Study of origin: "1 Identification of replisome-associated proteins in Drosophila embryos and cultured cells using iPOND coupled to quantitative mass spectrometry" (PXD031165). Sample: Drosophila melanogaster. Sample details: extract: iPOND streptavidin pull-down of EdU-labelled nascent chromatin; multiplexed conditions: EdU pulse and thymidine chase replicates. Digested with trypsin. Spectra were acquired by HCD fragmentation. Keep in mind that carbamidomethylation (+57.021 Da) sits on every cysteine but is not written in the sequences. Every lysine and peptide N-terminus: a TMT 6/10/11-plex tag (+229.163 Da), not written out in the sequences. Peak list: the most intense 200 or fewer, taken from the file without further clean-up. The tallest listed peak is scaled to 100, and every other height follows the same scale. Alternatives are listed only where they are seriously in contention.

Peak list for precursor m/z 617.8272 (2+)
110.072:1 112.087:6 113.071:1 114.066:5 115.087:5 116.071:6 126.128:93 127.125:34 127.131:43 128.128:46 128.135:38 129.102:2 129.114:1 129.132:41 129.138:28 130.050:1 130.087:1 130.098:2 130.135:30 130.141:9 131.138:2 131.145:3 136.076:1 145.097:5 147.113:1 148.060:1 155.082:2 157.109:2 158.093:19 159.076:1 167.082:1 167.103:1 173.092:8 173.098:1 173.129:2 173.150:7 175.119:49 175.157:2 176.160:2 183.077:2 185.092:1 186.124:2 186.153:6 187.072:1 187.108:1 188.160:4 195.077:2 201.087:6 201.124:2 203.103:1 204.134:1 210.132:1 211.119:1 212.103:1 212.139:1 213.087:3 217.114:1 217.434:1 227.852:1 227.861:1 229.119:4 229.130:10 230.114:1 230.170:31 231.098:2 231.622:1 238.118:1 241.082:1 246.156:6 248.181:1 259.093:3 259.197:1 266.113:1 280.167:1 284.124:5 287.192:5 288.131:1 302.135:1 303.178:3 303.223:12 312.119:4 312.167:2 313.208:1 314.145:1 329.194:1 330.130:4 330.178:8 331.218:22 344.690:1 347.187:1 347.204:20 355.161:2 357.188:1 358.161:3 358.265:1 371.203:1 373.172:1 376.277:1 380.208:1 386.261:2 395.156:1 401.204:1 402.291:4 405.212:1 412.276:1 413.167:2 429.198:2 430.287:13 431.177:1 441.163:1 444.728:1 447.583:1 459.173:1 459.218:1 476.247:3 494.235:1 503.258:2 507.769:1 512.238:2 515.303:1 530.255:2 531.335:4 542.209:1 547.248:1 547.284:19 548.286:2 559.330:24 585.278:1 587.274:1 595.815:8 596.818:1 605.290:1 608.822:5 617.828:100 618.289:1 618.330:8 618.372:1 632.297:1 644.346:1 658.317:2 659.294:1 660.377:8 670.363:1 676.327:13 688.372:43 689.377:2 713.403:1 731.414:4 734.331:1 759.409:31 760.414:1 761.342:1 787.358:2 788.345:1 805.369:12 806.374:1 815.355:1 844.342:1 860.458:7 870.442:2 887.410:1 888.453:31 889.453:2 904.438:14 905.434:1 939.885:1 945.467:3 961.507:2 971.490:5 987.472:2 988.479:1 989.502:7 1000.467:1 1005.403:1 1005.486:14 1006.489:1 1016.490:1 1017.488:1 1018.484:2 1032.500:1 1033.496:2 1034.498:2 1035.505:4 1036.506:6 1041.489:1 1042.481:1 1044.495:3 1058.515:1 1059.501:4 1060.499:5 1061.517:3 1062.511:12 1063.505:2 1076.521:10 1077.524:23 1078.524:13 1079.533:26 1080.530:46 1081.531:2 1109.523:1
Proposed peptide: TVEEAETAR [0.99]
Mass error: -0.4 ppm | Intensity explained: 75% | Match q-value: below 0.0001 | Precursor neutral mass: 1233.640 Da
Peak annotations: 617.828 -> precursor++, 126.128 -> reporter, 175.119 -> y1+, 128.128 -> reporter, 127.131 -> reporter, 688.372 -> b4+, 129.132 -> reporter, 128.135 -> reporter, 127.125 -> reporter, 230.170 -> whole tag, 759.409 -> b5+, 888.453 -> b6+, 130.135 -> reporter, 129.138 -> reporter, 559.330 -> b3+, 331.218 -> b1+, 347.204 -> y3+, 158.093 -> y1-NH3+, 547.284 -> y5+, 904.438 -> y8+, 676.327 -> y6+, 430.287 -> b2+, 805.369 -> y7+, 303.223 -> a1+, 229.130 -> y2-NH3+, 130.141 -> reporter, 660.377 -> a4+, 173.092 -> int(TA), 618.330 -> precursor++ isotope, 330.178 -> y3-NH3+, 989.502 -> b7+, 860.458 -> a6+, 112.087 -> imm(R-NH3), 201.087 -> int(EA), 246.156 -> y2+, 145.097 -> int(TA-CO), 284.124 -> int(AET-H2O), 608.822 -> precursor-H2O++, 971.490 -> b7-H2O+, 731.414 -> a5+, 402.291 -> a2+, 312.119 -> int(EEA-H2O), 330.130 -> int(EEA), 229.119 -> int(VE), 531.335 -> a3+, 131.145 -> reporter, 213.087 -> int(ET-H2O), 259.093 -> int(EE), 358.161 -> int(VEE), 476.247 -> y4+, 231.098 -> int(ET), 961.507 -> a7+, 131.138 -> reporter, 870.442 -> b6-H2O+, 787.358 -> y7-H2O+, 155.082 -> int(TA-H2O), 658.317 -> y6-H2O+, 201.124 -> int(VE-CO), 183.077 -> int(EA-H2O), 429.198 -> int(VEEA), 889.453 -> b6+ isotope, 689.377 -> b4+ isotope, 530.255 -> y5-NH3+, 548.286 -> y5+ isotope, 157.109 -> y1-H2O+, 760.414 -> b5+ isotope, 459.173 -> int(EEAE), 302.135 -> int(AET), 670.363 -> b4-H2O+, 788.345 -> y7-NH3+, 241.082 -> int(EE-H2O), 905.434 -> y8+ isotope, 373.172 -> int(AETA), 431.177 -> int(EAET), 129.114 -> imm(R), 412.276 -> b2-H2O+, 329.194 -> y3-H2O+, 659.294 -> y6-NH3+, 459.218 -> y4-NH3+, 887.410 -> y8-NH3+, 806.374 -> y7+ isotope, 230.114 -> y4-NH3++, 203.103 -> int(ET-CO)